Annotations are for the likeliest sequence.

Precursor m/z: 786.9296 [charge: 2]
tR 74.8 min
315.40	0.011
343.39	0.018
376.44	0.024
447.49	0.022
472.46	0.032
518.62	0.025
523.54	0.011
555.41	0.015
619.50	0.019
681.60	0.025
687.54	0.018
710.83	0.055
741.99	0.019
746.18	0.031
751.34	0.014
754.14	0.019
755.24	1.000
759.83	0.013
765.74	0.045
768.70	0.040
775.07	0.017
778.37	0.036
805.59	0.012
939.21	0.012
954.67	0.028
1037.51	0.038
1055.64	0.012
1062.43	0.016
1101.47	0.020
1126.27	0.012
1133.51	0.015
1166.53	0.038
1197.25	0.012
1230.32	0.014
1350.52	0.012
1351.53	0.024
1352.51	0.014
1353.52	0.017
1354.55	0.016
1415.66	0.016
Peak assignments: 376.44 [y1]; 447.49 [y2]; 518.62 [y3]; 681.60 [y4]; 768.70 [y5]; 954.67 [y6]; 472.46 [b2]; 805.59 [b4]; 1055.64 [b6]; 1037.51 [b6-18]
Leading candidate: [TMT6plex]-IEM[Oxidation]WSYAAK[TMT6plex] - 0.99
Chemical formula: C67[13C]8H115N13[15N]2O19S | Intensity explained: 14% | Cleavages seen: 7 of 8 | From protein: Golgi apparatus protein 1 (GLG1, Q92896) | Observed mass: 1571.845 Da | Stretches of unproven order: I1-E2

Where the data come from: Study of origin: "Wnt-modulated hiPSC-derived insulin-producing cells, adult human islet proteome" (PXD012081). The biological source of the sample is Homo sapiens. Sample details: run type: fraction series; material: hiPSC-derived pancreatic endocrine cells and adult pancreatic islets (mixed in TMT pool); extract: basic pH reversed-phase peptide fraction. Digestion of the proteins employed trypsin. The measurements used Orbitrap Fusion as the mass spectrometer and CID for fragmentation. Fragment m/z values are accurate only to about 0.5.